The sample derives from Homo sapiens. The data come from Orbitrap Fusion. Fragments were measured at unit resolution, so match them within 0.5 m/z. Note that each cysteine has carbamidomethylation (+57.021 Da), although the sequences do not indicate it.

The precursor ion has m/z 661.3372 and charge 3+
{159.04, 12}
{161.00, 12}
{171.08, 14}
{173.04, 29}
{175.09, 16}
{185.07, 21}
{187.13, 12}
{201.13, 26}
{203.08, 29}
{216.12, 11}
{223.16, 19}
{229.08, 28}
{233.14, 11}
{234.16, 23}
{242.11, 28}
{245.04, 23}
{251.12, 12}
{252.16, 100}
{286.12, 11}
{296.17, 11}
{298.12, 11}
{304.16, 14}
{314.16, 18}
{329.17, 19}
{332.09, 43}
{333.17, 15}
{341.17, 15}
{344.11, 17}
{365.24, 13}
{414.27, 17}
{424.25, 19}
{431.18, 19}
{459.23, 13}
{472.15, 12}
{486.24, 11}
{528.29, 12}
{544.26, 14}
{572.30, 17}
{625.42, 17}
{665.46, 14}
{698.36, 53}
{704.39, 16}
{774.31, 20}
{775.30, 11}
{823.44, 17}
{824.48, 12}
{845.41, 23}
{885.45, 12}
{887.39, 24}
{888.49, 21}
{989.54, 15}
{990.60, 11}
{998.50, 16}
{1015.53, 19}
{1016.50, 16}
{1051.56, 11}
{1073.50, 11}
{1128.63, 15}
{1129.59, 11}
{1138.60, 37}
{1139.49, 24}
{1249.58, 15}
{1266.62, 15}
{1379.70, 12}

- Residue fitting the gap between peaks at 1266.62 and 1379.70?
  The peaks are 113.08 apart, matching leucine or isoleucine (L/I) with residue mass 113.08.

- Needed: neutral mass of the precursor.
  That works out to 1980.990 Da: (m/z − 1.00728) × 3.

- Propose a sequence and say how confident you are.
  ATSDEVLQSDLSAHYIPK[Label:13C(6)15N(2)] (0.99)

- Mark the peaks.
  252.16 -> y(2), 698.36 -> b(7)-H2O, 1138.60 -> y(10), 173.04 -> b(2), 242.11 -> b(3)-H2O, 1139.49 -> y(10) M+1, 234.16 -> y(2)-H2O, 823.44 -> y(7), 1266.62 -> y(11), 665.46 -> y(5), 365.24 -> y(3), 1379.70 -> y(12), 528.29 -> y(4), 1051.56 -> y(9), 486.24 -> b(5)-H2O